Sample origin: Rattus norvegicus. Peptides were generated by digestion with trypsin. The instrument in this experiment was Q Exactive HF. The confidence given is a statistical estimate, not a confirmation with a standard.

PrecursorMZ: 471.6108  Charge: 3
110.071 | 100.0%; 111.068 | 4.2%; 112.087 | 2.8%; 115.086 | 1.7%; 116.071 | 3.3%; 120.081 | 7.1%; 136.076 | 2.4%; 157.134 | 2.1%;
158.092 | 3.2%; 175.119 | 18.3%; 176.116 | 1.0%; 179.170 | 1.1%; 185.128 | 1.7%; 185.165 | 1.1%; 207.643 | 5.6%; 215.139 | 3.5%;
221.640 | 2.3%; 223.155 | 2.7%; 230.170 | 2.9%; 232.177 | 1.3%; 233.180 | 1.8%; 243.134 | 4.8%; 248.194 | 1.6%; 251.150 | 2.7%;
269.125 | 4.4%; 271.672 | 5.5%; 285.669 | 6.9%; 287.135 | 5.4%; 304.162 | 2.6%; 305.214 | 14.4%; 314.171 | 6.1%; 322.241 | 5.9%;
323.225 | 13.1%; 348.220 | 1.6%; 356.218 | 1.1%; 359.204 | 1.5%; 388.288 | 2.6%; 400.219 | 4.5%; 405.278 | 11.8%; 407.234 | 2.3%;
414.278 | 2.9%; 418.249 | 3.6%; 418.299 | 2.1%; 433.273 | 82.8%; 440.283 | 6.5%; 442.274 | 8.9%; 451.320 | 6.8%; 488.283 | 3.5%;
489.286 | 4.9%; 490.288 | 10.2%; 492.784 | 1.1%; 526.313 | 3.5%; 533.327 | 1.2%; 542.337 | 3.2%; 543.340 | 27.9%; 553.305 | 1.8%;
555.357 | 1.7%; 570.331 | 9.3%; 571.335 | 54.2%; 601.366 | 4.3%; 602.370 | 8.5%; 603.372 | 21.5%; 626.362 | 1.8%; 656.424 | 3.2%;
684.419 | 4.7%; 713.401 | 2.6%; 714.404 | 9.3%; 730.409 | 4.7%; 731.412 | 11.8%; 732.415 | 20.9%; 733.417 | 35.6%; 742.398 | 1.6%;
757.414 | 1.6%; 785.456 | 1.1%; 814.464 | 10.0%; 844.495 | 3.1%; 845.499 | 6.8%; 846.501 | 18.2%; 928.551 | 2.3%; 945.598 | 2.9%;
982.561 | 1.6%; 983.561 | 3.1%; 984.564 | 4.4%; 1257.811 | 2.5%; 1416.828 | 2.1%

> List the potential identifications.
(tmtpro)-QHIELALER
Conf.: very high
Alternatives: n/a

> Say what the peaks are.
imm(H): 110.07
b(1): 433.27
y(1): 175.12
whole tag: 305.21
a(1): 405.28
b(2): 570.33
b(2)^2: 285.67
internal-ELA: 314.17
y(2)-17: 287.14
y(6): 730.41
y(3)-17: 400.22
y(5): 601.37
y(4): 488.28
y(1)-17: 158.09
a(2): 542.34
imm(R-17): 112.09
y(2): 304.16
b(2)-17: 553.31
internal-IEL: 356.22

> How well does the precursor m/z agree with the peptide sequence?
Against the calculated m/z of 471.6109, the error is -0.2 ppm.